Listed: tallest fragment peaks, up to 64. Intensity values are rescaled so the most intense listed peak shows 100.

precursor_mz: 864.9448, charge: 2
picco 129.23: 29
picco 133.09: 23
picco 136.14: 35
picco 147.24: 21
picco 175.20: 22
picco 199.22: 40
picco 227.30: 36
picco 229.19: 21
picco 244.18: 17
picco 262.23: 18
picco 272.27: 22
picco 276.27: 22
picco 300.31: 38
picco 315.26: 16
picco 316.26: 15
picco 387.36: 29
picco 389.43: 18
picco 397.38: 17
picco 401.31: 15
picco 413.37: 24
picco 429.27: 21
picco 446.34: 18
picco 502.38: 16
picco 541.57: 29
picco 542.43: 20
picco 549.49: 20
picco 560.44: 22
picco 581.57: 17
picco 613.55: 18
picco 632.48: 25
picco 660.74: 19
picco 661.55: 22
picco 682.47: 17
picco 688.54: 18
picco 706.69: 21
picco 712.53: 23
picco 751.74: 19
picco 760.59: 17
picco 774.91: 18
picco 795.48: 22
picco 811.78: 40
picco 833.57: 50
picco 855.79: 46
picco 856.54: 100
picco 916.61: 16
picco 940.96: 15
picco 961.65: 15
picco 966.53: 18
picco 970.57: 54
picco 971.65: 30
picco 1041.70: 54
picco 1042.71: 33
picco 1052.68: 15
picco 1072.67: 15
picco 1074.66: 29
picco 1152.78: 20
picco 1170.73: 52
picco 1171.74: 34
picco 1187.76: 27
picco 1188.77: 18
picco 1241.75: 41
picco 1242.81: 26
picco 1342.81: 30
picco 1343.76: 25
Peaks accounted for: 147.24 y1; 276.27 y2; 389.43 y3; 502.38 y4; 1041.70 y9; 1170.73 y10; 1241.75 y11; 1342.81 y12; 227.30 b2; 387.36 b3; 688.54 b6; 129.23 y1-H2O; 199.22 a2; 970.57 y8 or b9; 855.79 precursor-H2O 2+; 1042.71 y9 13C; 1171.74 y10 13C; 1242.81 y11 13C; 1343.76 y12 13C
Suggested sequence: LLC[Carbamidomethyl]TAEANPQELLEK
Confidence: 0.99
Lower-ranked matches: none
Chemical formula: C74H125N19O26S
Calculated monoisotopic mass: 1727.8764 Da
Mass error: -0.8 ppm
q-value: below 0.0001
From protein: (thale cress) hypothetical protein (AXX17_At4g34950, A0A178UYG0)
Location: 422-436
Observed mass: 1727.875 Da
Order taken from the database: A7-E11

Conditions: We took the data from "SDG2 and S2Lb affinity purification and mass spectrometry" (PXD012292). Taxonomy: Arabidopsis thaliana. Experimental condition: material: seedlings; time: 10 days old. Proteolysis was carried out with trypsin. Spectrometer: Orbitrap Fusion. MS2 resolution: low (0.5 m/z tolerance).